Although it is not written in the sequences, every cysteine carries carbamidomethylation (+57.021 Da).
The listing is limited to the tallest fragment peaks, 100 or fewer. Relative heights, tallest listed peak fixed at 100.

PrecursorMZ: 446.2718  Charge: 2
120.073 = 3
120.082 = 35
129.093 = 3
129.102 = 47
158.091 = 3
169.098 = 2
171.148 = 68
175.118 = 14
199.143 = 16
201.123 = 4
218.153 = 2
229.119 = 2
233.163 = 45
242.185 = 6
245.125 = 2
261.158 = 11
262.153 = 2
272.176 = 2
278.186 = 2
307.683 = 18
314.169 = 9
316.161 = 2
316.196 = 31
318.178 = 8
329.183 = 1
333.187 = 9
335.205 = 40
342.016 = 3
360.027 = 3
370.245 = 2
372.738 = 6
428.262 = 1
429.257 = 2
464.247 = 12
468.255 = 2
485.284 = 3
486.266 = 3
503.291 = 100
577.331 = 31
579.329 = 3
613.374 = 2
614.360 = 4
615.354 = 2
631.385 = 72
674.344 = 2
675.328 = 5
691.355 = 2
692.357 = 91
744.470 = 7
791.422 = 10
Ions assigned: 175.118 [y1], 262.153 [y2], 333.187 [y3], 503.291 [y5], 631.385 [y6], 316.196 [y6++], 744.470 [y7], 372.738 [y7++], 261.158 [b2], 158.091 [y1-NH3], 245.125 [y2-NH3], 316.161 [y3-NH3], 485.284 [y5-H2O], 486.266 [y5-NH3], 614.360 [y6-NH3], 307.683 [y6-NH3++], 428.262 [b4-H2O], 233.163 [a2], 242.185 [int. LK], 370.245 [int. KGLA], 120.082 [imm. F]
Best candidate: FLKGLASR
Probability: 99%
Also possible: none close
PTMs: none | Bond coverage: 6 of 7 | Protein match: DNA repair nuclease/redox regulator APEX1 (APEX1, P27695) | Position in protein: 195-202 | Protein's organism: Homo sapiens | Measured neutral mass: 890.529 Da | Order not fixed by the main ion series: G4-L5

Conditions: Origin (species): Homo sapiens. For digestion, trypsin was used. Dissociation method: HCD.